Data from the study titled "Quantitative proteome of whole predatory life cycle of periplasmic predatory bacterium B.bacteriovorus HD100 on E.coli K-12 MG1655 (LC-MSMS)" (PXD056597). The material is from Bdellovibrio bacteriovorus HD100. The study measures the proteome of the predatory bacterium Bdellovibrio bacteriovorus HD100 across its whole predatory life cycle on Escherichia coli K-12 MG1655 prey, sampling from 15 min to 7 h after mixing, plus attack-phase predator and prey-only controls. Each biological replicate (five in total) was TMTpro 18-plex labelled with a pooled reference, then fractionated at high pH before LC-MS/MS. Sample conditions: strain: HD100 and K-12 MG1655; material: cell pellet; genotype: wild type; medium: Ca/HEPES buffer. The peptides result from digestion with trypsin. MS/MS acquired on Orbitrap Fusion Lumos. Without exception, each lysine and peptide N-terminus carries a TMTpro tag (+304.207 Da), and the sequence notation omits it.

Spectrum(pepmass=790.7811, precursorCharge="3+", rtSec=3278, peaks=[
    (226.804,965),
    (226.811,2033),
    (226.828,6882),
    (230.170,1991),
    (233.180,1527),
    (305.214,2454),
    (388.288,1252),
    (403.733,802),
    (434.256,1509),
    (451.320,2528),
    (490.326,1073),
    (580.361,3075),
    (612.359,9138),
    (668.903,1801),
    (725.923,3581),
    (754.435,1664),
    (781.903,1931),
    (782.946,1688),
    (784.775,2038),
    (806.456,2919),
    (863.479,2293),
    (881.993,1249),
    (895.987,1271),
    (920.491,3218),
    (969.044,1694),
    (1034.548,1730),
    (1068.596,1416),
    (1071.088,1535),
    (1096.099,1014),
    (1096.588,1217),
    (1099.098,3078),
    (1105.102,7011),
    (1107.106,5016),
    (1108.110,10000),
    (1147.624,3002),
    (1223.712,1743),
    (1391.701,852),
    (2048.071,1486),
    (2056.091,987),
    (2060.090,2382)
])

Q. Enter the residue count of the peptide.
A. Length: 13 residues.

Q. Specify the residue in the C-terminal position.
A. Lysine, i.e. K.

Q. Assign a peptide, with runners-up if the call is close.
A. ELKEDINGGPEEK (firm)

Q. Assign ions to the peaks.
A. [(451.320, "y1"), (580.361, "y2"), (806.456, "y4"), (403.733, "y4²⁺"), (863.479, "y5"), (920.491, "y6"), (1034.548, "y7"), (1147.624, "y8"), (1391.701, "y10"), (969.044, "y12²⁺"), (434.256, "b1"), (490.326, "b3²⁺"), (1223.712, "b5"), (612.359, "b5²⁺"), (668.903, "b6²⁺"), (725.923, "b7²⁺"), (754.435, "b8²⁺"), (782.946, "b9²⁺"), (895.987, "b11²⁺"), (784.775, "precursor-H2O³⁺"), (305.214, "intact tag")]

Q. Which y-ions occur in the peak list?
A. y1, y2, y4, y5, y6, y7, y8, y10 and y12.

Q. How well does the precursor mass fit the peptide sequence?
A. The error is -1.9 ppm relative to the theoretical m/z of 790.7826.